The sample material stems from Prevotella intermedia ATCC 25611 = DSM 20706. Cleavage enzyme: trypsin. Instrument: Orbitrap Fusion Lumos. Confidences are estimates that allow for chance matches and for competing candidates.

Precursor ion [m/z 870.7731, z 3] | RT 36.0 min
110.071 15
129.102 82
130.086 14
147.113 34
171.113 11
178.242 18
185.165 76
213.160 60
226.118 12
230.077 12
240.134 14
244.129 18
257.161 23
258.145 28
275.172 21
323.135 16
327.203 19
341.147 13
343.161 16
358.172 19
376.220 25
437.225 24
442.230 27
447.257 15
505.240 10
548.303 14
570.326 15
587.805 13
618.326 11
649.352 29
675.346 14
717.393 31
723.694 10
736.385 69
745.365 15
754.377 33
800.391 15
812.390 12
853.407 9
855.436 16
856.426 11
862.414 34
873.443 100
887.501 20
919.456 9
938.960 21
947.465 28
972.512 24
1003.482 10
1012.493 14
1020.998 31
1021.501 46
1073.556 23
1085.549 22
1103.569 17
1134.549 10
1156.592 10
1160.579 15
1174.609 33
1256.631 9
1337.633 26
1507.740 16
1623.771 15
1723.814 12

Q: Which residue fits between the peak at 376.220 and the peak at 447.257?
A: A gap of 71.037 fits alanine (A), residue mass 71.037.

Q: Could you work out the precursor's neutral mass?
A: Evaluating 3 × (m/z − 1.00728) gives 2609.297 Da.

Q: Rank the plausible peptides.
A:
1. VLNDKFGITDGLM[+31.9898]TTVHSTTATQK (0.90)

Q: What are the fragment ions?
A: 873.443 y8; 129.102 y1-H2O; 185.165 a2; 736.385 y7; 213.160 b2; 1021.501 y19²⁺ M+1; 147.113 y1; 862.414 y16²⁺; 754.377 y14²⁺; 1174.609 y11; 717.393 b6; 1020.998 y19²⁺; 649.352 y6; 947.465 y18²⁺; 258.145 y2-NH3; 442.230 b4; 1337.633 y12; 376.220 y3; 437.225 y8²⁺; 972.512 y9; 1073.556 y10; 257.161 y2-H2O; 275.172 y2; 938.960 y18-NH3²⁺; 887.501 b8; 327.203 b3; 358.172 internal-NDK; 244.129 internal-DK; 1103.569 b10; 855.436 y8-H2O; 343.161 internal-LND; 1507.740 y14; 570.326 b5; 447.257 y4; 745.365 y14-H2O²⁺; 110.071 imm H; 130.086 y1-NH3; 548.303 y5; 1012.493 y19-NH3²⁺; 587.805 y11²⁺; 230.077 internal-ND; 1723.814 y16; 171.113 internal-GI; 1156.592 y11-H2O; 505.240 internal-NDKF; 853.407 y16-H2O²⁺